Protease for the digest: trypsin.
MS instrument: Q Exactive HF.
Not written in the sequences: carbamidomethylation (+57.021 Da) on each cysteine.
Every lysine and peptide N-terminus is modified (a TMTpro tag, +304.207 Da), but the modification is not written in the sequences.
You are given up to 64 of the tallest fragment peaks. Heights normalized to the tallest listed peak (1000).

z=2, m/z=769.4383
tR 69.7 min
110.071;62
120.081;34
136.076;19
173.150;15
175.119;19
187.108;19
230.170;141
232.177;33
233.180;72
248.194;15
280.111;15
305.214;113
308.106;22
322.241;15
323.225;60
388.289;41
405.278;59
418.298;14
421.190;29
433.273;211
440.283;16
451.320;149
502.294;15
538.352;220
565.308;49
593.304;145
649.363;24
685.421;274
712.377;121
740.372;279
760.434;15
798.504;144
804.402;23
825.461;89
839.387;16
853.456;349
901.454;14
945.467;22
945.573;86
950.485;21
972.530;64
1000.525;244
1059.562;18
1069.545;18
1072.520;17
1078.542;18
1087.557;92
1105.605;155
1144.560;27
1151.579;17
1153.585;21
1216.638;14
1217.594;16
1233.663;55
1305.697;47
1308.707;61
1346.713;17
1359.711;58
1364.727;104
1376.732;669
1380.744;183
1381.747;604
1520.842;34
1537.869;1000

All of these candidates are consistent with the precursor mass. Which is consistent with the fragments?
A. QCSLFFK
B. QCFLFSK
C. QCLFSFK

Chosen: B (QCFLFSK). Matched fragment ions of the b and y series: 6 for A, 12 for B and 8 for C.

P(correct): 0.99
Annotated peaks: y1 = 451.32 | y2 = 538.35 | y3 = 685.42 | y4 = 798.50 | y5 = 945.57 | y6 = 1105.61 | b1 = 433.27 | b2 = 593.30 | b3 = 740.37 | b4 = 853.46 | b5 = 1000.53 | b6 = 1087.56 | b6-H2O = 1069.55 | a1 = 405.28 | a2 = 565.31 | a3 = 712.38 | a4 = 825.46 | a5 = 972.53 | a6 = 1059.56 | prec-H2O²⁺ = 760.43 | prec = 1537.87 | internal CFL = 421.19 | F immonium = 120.08 | intact tag = 305.21